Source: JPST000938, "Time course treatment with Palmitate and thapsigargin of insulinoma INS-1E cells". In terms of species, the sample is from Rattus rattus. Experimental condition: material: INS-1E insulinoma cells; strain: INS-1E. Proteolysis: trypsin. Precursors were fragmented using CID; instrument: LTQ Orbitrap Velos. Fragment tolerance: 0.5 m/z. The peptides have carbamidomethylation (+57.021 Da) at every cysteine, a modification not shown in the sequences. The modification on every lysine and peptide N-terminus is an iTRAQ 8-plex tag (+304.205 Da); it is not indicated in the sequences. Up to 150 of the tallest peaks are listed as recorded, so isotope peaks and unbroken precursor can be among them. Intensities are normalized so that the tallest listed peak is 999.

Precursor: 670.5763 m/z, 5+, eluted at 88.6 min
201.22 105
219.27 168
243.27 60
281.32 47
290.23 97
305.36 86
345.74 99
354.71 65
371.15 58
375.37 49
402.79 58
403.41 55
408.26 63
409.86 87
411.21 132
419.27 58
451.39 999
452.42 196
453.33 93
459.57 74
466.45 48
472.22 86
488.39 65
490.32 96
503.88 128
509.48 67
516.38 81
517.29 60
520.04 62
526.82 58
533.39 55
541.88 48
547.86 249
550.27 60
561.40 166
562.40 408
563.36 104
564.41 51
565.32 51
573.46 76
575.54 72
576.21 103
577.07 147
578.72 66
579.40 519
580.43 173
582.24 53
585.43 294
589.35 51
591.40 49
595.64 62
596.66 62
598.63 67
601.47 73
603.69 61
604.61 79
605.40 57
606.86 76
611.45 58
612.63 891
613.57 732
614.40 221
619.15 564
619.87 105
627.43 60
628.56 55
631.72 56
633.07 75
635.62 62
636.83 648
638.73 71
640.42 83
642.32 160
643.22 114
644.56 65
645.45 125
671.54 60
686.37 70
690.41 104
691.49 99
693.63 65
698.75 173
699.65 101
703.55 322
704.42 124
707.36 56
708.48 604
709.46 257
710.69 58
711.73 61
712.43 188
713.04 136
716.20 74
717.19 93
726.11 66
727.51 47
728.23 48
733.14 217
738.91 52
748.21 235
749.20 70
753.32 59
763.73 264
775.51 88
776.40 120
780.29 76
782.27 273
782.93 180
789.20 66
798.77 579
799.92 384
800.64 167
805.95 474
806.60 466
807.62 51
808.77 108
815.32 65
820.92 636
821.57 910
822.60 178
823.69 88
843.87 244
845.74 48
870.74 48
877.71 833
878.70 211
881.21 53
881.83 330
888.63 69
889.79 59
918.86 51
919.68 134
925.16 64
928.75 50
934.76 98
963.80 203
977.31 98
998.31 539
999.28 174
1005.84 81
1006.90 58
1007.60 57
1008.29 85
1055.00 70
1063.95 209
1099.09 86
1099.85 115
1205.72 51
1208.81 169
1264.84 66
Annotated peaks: 451.39 is y1 +K, 579.40 is y2 +Q, 708.48 is y3 +E, 821.57 is y4 +I, 934.76 is y5 +I, 1005.84 is y6 +A, 577.07 is y7++ +M[Oxidation], 612.63 is y8++ +A, 748.21 is y11++ +ASI, 798.77 is y12++ +T, 977.31 is y15++ +EDI, 565.32 is b2 +M[Oxidation]L, 642.32 is b6++, 763.73 is b8++ +LE, 820.92 is b9++ +D, 877.71 is b10++ +I, 963.80 is b12++ +TA, 1063.95 is b14++ +SI, 1099.09 is b15++ +A, 561.40 is y2-H2O, 776.40 is b4-H2O, 998.31 is b13-H2O++, 580.43 is y2 13C, 709.46 is y3 13C, 822.60 is y4 13C, 1006.90 is y6 13C
Shortlist:
1. M[Oxidation]LNDKGLEDITASIAM[Oxidation]AIIEQK 0.99
PTMs: oxidation on M1 and oxidation on M16
Explained intensity: 38%
Cleavages seen: 16 of 21
Source protein: Gem (nuclear organelle) associated protein 4 (Gemin4, A0A8I5ZKZ5)
Position in protein: 409-430
Precursor neutral mass: 3347.845 Da
Order not shown by the fragments: M1-L2, N3-G6, S13-I14